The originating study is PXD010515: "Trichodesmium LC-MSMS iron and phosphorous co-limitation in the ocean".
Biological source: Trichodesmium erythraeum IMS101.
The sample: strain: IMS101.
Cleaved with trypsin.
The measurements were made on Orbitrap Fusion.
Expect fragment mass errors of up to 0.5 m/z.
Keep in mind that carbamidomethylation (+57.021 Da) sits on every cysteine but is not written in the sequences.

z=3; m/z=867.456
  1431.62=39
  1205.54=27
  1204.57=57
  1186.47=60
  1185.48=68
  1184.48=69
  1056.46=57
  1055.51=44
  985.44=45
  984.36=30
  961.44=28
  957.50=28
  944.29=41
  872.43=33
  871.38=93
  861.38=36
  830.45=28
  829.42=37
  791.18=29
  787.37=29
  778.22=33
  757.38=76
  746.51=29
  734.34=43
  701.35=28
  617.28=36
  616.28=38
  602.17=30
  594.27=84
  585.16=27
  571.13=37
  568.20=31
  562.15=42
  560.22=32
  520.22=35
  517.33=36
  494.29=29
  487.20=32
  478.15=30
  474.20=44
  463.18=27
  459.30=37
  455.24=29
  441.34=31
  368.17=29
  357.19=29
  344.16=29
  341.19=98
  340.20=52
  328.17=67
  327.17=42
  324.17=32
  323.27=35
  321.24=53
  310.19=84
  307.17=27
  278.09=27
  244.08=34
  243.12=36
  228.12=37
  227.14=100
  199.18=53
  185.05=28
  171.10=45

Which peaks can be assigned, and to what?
{"y2": 310.19, "y5": 594.27, "y6": 757.38, "y7": 871.38, "y8": 984.36, "y9": 1055.51, "y10": 1184.48, "b2": 227.14, "b3": 340.20, "b4": 441.34, "b7": 746.51, "b11": 1204.57, "a2": 199.18, "y7 iso1": 872.43, "b11 iso1": 1205.54}

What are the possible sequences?
IILTGFTDVEDLVEAINYGQVYK
Estimated confidence: 99%

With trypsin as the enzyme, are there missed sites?
No.